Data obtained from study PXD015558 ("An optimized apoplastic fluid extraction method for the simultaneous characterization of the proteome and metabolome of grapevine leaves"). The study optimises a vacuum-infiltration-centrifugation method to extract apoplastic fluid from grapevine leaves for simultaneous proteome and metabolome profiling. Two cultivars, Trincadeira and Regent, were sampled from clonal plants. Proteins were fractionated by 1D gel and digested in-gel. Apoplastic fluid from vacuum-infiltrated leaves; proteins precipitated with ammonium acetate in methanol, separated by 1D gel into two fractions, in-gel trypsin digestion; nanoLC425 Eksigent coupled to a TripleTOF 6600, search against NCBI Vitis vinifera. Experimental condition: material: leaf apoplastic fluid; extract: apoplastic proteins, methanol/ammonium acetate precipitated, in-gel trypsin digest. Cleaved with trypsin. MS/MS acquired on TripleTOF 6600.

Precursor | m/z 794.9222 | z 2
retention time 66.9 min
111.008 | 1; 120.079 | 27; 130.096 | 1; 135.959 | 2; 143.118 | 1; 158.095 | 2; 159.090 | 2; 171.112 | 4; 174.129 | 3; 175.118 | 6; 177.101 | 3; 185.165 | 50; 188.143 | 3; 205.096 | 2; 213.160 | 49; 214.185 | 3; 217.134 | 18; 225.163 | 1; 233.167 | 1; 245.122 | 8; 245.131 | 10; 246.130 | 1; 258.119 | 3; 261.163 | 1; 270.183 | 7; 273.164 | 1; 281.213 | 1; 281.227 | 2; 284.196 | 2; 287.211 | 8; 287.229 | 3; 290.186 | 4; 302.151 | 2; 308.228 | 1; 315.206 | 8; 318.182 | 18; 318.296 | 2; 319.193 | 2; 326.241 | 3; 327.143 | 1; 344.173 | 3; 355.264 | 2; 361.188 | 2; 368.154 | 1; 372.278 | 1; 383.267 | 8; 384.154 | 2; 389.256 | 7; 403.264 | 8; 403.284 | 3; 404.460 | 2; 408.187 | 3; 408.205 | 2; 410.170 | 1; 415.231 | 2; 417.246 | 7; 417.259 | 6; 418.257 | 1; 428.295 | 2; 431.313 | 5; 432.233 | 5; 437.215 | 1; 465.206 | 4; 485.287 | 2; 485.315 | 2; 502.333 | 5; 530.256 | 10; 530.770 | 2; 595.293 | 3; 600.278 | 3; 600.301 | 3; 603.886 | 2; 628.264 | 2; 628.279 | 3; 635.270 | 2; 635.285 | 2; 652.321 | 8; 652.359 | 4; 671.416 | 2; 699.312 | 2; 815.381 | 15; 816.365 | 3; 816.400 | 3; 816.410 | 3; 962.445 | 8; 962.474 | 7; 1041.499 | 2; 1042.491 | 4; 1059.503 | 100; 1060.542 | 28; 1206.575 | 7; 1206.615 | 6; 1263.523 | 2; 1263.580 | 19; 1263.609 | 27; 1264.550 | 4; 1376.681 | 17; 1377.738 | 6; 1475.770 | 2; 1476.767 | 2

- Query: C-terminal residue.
  Arginine (R)

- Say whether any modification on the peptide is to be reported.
  Negative.

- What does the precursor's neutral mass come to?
  Neutral mass: 1587.830 Da; formula: (m/z − 1.00728) × 2.

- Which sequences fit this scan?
  IVLGFPFYGYAWR
Est. probability: 0.95
Other contenders: LVLGFPFYGYAWR - 0.05

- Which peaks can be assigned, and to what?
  {"y8": 1059.50, "a2": 185.17, "b2": 213.16, "y10": 1263.61, "immonium F": 120.08, "LGF internal": 318.18, "FP-CO internal": 217.13, "y11": 1376.68, "y6": 815.38, "FP internal": 245.13, "y8^2": 530.26, "y5": 652.32, "y7": 962.45, "b4": 383.27, "VLGF internal": 417.25, "VLG internal": 270.18, "y9": 1206.58, "y1": 175.12, "y3": 432.23, "y8-NH3": 1042.49, "LG internal": 171.11, "PFYG internal": 465.21, "y6^2": 408.19, "b3": 326.24, "y2-NH3": 344.17, "AW internal": 258.12, "PFYGY internal": 628.28, "GF-CO internal": 177.10, "y4": 595.29, "GF internal": 205.10, "immonium W": 159.09, "GFP internal": 302.15, "a4": 355.26, "y2": 361.19, "PFYGYA internal": 699.31, "y12": 1475.77, "y12 iso1": 1476.77, "y1-NH3": 158.10, "YGY internal": 384.15, "LGFP internal": 415.23, "y5-NH3": 635.29, "LG-CO internal": 143.12, "FP internal iso1": 246.13, "b3-H2O": 308.23, "FYG internal": 368.15, "VLGF internal iso1": 418.26}

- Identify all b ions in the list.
  b2, b3 and b4.

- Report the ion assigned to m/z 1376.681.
  Peak at m/z 1376.681, assigned y11: the last 11 residues (LGFPFYGYAWR), charge 1+.

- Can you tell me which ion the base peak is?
  The peak at m/z 1059.503 belongs to y8, i.e. the last 8 residues (PFYGYAWR), charge 1+.